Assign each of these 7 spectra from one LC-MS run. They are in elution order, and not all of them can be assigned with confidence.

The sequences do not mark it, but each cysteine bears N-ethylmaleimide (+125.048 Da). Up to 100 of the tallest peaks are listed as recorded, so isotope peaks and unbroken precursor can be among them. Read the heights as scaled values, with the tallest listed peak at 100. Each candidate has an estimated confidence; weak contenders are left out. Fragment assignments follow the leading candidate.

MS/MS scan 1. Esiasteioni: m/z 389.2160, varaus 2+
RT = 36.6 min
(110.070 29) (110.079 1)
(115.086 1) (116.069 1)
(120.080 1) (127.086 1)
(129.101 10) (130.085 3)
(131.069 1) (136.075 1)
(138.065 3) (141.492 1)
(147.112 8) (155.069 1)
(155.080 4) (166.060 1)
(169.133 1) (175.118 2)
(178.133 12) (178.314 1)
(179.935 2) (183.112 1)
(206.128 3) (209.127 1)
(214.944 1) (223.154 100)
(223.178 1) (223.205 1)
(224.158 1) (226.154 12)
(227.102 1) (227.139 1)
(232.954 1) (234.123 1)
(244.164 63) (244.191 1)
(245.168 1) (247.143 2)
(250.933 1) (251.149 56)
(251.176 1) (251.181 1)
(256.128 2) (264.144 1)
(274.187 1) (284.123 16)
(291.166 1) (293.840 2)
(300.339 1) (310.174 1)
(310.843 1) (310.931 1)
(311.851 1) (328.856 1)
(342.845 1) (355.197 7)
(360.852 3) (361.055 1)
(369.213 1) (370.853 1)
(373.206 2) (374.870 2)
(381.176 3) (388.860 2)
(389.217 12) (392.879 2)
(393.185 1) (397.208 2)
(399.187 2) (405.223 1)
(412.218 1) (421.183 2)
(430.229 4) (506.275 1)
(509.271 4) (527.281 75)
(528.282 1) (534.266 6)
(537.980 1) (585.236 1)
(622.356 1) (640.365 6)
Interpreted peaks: y1 +K = 147.112; y2 +P = 244.164; y3 +E = 373.206; y4 +G = 430.229; y5 +P = 527.281; y5++ = 264.144; y6 +I = 640.365; b2 +HI = 251.149; b4 +PG = 405.223; b5 +E = 534.266; y1-H2O = 129.101; y1-NH3 = 130.085; y2-H2O = 226.154; y2-NH3 = 227.139; y3-H2O = 355.197; y4-H2O = 412.218; y5-H2O = 509.271; y6-H2O = 622.356; a2 = 223.154; p++ = 389.217; internal PG-CO = 127.086; internal PG = 155.080; internal EP = 227.102; internal PGE = 284.123; internal PGEP = 381.176; internal IPGE = 397.208; imm. H = 110.070; a2 13C = 224.158; y2 13C = 245.168; y5 13C = 528.282
Top hit: HIPGEPK
ID confidence: 99%
Other contenders: -
Chemical formula: C35H56N10O10
Measured neutral mass: 776.417 Da

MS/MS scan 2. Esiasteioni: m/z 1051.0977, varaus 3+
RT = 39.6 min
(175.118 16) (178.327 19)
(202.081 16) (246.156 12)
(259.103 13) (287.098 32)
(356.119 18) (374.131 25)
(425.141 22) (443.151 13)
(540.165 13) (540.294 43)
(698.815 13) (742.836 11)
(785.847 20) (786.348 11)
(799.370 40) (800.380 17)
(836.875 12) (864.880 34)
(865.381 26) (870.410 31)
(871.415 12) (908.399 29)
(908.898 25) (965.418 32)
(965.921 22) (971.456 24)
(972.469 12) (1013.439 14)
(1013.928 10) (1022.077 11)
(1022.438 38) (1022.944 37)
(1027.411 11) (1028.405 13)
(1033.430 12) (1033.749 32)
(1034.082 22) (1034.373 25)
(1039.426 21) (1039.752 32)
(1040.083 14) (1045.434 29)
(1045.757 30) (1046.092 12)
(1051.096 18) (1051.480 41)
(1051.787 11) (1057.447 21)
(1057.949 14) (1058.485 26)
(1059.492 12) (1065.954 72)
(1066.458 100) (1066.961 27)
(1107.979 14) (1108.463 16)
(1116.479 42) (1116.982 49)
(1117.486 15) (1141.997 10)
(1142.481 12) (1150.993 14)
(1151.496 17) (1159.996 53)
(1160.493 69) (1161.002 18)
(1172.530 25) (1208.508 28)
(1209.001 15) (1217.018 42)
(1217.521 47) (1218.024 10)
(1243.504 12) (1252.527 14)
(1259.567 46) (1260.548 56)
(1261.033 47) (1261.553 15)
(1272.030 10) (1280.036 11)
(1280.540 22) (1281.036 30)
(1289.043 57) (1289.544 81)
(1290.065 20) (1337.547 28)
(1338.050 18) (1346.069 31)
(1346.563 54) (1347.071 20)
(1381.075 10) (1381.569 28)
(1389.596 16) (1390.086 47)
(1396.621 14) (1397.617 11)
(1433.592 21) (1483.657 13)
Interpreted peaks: y1 +R = 175.118; y2 +A = 246.156; y4 +FF = 540.294; y7 +GSD = 799.370; y8 +A = 870.410; y9 +T = 971.456; y10 +S = 1058.485; y11 +N = 1172.530; y12 +S = 1259.567; y13 +H = 1396.621; y13++ = 698.815; y14 +S = 1483.657; y15++ +S = 785.847; y17++ +GT = 864.880; y18++ +S = 908.399; y19++ +N = 965.418; y20++ +N = 1022.438; y21++ +S = 1065.954; y22++ +T = 1116.479; y23++ +S = 1159.996; y24++ +N = 1217.018; y26++ +GS = 1289.043; y27++ +N = 1346.069; b3 +N[Deamidated]GN = 287.098; b4 +S = 374.131; y20-H2O++ = 1013.439; y21-NH3++ = 1057.447; y23-H2O++ = 1150.993; y24-NH3++ = 1208.508; y26-H2O++ = 1280.036; y26-NH3++ = 1280.540; y27-NH3++ = 1337.547; b4-H2O = 356.119; b5-H2O = 443.151; a3 = 259.103; p+++ = 1051.096; internal NS = 202.081; y15++ 13C = 786.348; y7 13C = 800.380; y17++ 13C = 865.381; y8 13C = 871.415; y18++ 13C = 908.898; y19++ 13C = 965.921; y20++ 13C = 1022.944; y21-NH3++ 13C = 1057.949; y10 13C = 1059.492; y21++ 13C = 1066.458; y21++ 13C2 = 1066.961; y22++ 13C = 1116.982; y22++ 13C2 = 1117.486; y23-H2O++ 13C = 1151.496; y23++ 13C = 1160.493; y23++ 13C2 = 1161.002; y24-NH3++ 13C = 1209.001; y24++ 13C = 1217.521; y24++ 13C2 = 1218.024; y26-NH3++ 13C = 1281.036; y26++ 13C = 1289.544; y27-NH3++ 13C = 1338.050; y27++ 13C = 1346.563; y27++ 13C2 = 1347.071; y13 13C = 1397.617
Top hit: N[Deamidated]GNSSNGSNSTSNNSGTSSHSNSTAGSDFFAR
ID confidence: 95%
Other contenders: -
Chemical formula: C121H183N43O57
Measured neutral mass: 3150.271 Da

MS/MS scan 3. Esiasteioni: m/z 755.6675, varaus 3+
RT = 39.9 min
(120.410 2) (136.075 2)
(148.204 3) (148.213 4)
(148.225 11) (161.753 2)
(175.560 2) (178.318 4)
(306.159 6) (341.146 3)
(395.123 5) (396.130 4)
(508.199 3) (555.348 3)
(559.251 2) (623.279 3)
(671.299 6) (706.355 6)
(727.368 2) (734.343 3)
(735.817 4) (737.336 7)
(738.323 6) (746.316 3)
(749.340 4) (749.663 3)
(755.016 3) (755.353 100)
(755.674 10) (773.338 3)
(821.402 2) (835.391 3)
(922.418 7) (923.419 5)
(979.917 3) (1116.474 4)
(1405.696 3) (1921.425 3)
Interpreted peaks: y2 +MR = 306.159; y6 = 773.338; y9 +DEV = 1116.474; y11++ +PQ = 671.299; b7 = 734.343; b8 +T = 835.391; b9 +S = 922.418; b12-NH3++ = 623.279; b14-NH3++ = 737.336; p-NH3+++ = 749.340; internal PQD = 341.146; imm. Y = 136.075; b9 13C = 923.419
Top hit: GRGGGWYTSPQDEVQSHDMR as its M+2 isotope
ID confidence: 80%
Other contenders: -
Measured neutral mass: 2263.981 Da (M+2 peak)

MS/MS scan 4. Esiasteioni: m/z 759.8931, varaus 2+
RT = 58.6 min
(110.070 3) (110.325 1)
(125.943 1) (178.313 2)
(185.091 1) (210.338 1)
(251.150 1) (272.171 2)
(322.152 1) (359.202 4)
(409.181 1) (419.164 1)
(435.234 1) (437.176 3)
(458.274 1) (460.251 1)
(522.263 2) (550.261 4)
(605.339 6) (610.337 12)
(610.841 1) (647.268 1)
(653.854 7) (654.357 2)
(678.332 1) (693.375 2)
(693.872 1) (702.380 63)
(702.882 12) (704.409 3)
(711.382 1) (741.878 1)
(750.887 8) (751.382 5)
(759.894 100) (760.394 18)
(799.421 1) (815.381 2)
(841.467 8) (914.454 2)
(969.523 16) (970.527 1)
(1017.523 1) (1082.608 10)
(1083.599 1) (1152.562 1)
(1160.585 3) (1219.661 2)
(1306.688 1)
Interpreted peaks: y2 +PR = 272.171; y3 +S = 359.202; y4 +V = 458.274; y5 +F = 605.339; y6 +V = 704.409; y7 +H = 841.467; y8 +Q = 969.523; y9 +I = 1082.608; y10 +H = 1219.661; y10++ = 610.337; y11 +S = 1306.688; y11++ = 653.854; y12++ +P = 702.380; b4 = 437.176; b5 +I = 550.261; b7 +QH = 815.381; b8 +V = 914.454; b10 +FV = 1160.585; y12-H2O++ = 693.375; b4-H2O = 419.164; a2 = 185.091; a4 = 409.181; a5 = 522.263; p-H2O++ = 750.887; p++ = 759.894; internal HI = 251.150; internal PSH = 322.152; internal PSHI = 435.234; imm. H = 110.070; y10++ 13C = 610.841; y11++ 13C = 654.357; y12-H2O++ 13C = 693.872; y12++ 13C = 702.882; p-H2O++ 13C = 751.382; p++ 13C = 760.394; y8 13C = 970.527
Top hit: DPSHIQHVFVSPR
ID confidence: 99%
Other contenders: -
Chemical formula: C68H103N21O19
Measured neutral mass: 1517.772 Da

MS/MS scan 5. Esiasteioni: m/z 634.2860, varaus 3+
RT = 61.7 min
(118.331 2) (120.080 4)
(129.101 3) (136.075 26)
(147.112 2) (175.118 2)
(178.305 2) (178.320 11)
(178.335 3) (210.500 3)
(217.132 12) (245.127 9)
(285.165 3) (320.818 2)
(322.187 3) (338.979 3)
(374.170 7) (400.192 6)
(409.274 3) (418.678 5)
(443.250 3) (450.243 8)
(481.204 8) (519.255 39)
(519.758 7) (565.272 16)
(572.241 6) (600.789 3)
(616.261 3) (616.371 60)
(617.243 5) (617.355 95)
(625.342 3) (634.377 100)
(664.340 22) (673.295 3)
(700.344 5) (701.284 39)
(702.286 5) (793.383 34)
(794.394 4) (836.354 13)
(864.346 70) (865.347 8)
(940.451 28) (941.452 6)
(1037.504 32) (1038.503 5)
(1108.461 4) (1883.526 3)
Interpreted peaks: y1 +R = 175.118; y2 +F = 322.187; y3 +Q = 450.243; y4 +D = 565.272; y5 +V = 664.340; y6 +E = 793.383; y7 +F = 940.451; y8 +P = 1037.504; y8++ = 519.255; y9++ +Y = 600.789; b2 +RQ = 285.165; b3 +N[Deamidated] = 400.192; b5 +GD = 572.241; b6 +E = 701.284; b7 +Y = 864.346; b8++ +P = 481.204; b9 +F = 1108.461; a7 = 836.354; internal PF-CO = 217.132; internal PF = 245.127; internal PFE = 374.170; imm. F = 120.080; imm. Y = 136.075; y8++ 13C = 519.758; b6 13C = 702.286; b7 13C = 865.347; y7 13C = 941.452; y8 13C = 1038.503
Top hit: RQN[Deamidated]GDEYPFEVDQFR
ID confidence: 98%
Other contenders: -
Chemical formula: C83H117N23O29
Measured neutral mass: 1899.836 Da

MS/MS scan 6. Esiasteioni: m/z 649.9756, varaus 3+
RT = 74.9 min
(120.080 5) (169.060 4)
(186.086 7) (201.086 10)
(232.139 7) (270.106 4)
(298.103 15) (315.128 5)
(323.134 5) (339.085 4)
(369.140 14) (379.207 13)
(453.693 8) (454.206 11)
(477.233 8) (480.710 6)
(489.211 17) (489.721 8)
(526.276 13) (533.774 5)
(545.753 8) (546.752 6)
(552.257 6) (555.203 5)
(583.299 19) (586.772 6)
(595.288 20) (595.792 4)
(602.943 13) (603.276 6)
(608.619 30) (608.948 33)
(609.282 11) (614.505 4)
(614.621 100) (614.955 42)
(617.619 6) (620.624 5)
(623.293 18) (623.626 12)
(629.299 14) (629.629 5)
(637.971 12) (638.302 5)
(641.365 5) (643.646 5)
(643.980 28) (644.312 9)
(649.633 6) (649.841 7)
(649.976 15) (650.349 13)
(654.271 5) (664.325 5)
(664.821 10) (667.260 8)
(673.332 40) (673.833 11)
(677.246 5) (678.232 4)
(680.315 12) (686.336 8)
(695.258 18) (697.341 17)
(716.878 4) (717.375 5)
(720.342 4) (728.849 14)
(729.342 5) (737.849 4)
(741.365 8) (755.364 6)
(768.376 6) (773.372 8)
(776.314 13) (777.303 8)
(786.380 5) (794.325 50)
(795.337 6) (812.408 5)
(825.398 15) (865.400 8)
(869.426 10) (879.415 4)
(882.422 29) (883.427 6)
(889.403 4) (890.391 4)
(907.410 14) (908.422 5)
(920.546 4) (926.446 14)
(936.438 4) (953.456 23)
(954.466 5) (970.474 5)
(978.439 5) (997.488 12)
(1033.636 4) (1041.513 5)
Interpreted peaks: y2 +GR = 232.139; y3 +F = 379.207; y4 +F = 526.276; y6 +NT = 741.365; y7 +A = 812.408; y8 +G = 869.426; y9 +T = 970.474; y10 +A = 1041.513; b2 +QG = 186.086; b3 +E = 315.128; b7 = 695.258; b8 +V = 794.325; b9 +I = 907.410; b10 +A = 978.439; y9-NH3 = 953.456; y9-NH3++ = 477.233; y15-NH3++ = 773.372; b2-NH3 = 169.060; b3-NH3 = 298.103; b4-NH3 = 369.140; b7-H2O = 677.246; b7-NH3 = 678.232; b8-H2O = 776.314; b8-NH3 = 777.303; b9-H2O = 889.403; b9-NH3 = 890.391; a7 = 667.260; a9 = 879.415; p-H2O+++ = 643.980; p+++ = 649.976; imm. F = 120.080; p-H2O+++ 13C = 644.312; b9 13C = 908.422; y9-NH3 13C = 954.466
Top hit: QGEAEGVVIATGANTFFGR + an aluminium ion in place of three protons (+23.958 Da) (site open)
ID confidence: 90%
Other contenders: -
Measured neutral mass: 1946.905 Da

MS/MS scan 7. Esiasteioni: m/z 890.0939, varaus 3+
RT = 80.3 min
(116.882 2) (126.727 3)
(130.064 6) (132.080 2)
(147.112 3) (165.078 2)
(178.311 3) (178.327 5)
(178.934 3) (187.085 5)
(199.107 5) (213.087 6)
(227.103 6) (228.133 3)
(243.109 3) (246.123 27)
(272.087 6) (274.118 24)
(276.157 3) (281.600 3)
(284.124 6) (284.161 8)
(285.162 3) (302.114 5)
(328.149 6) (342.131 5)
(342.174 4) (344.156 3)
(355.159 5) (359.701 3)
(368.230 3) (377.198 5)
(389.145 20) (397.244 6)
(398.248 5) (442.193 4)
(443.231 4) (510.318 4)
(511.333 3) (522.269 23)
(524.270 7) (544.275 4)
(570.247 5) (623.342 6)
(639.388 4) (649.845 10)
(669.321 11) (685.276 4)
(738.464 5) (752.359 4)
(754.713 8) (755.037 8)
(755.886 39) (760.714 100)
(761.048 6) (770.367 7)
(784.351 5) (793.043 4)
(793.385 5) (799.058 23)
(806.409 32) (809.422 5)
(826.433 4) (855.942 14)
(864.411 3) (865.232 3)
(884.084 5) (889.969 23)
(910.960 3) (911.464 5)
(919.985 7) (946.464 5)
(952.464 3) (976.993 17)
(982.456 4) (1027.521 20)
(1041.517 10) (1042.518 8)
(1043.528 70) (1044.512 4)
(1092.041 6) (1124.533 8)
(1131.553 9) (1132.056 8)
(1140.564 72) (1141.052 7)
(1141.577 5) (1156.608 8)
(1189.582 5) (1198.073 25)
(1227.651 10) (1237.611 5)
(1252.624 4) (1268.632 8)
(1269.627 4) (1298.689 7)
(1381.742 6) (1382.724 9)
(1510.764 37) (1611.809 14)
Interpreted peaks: y1 +K = 147.112; y2 +E = 276.157; y3 +T = 377.198; y4 +F = 524.270; y5 +V = 623.342; y6 +W = 809.422; y7 +H = 946.464; y8 +P = 1043.528; y8++ = 522.269; y9 +L = 1156.608; y10 +A = 1227.651; y11 +A = 1298.689; y11++ = 649.845; y13 +PD = 1510.764; y13++ = 755.886; y14 +T = 1611.809; y14++ = 806.409; y15++ +V = 855.942; y16++ +Q = 919.985; y17++ +N = 976.993; y18++ +T = 1027.521; y19++ +E = 1092.041; y20++ +P = 1140.564; y20+++ = 760.714; y21++ +D = 1198.073; y21+++ = 799.058; b2 +SW = 274.118; b3 +D = 389.145; y16-H2O++ = 910.960; y16-NH3++ = 911.464; y20-H2O++ = 1131.553; y21-NH3++ = 1189.582; a2 = 246.123; p-H2O+++ = 884.084; internal TP = 199.107; internal DP = 213.087; internal PE = 227.103; internal QV = 228.133; internal NQ = 243.109; internal PDA = 284.124; internal WD = 302.114; internal PET = 328.149; internal DPE = 342.131; internal NQV = 342.174; internal TNQ = 344.156; internal PDAA = 355.159; internal PETN = 442.193; internal PETNQ = 570.247; internal PETNQV = 669.321; y20+++ 13C = 761.048; y20-H2O++ 13C = 1132.056
Top hit: SWDPETNQVTPDAALPHWVFTEK
ID confidence: 99%
Other contenders: -
Chemical formula: C122H174N30O38
Measured neutral mass: 2667.260 Da

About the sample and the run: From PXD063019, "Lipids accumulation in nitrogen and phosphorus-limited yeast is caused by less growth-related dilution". Species in the dataset: Yarrowia lipolytica and Rhodotorula toruloides. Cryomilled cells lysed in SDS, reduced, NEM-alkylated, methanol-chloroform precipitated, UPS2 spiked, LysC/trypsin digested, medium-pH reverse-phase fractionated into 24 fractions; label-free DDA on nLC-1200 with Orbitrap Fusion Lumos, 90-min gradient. Sample conditions: strain: IFO0880; material: cells; method: label-free data-dependent acquisition, Orbitrap Fusion Lumos. Enzymatic digestion was performed using trypsin. Spectra were acquired by HCD fragmentation.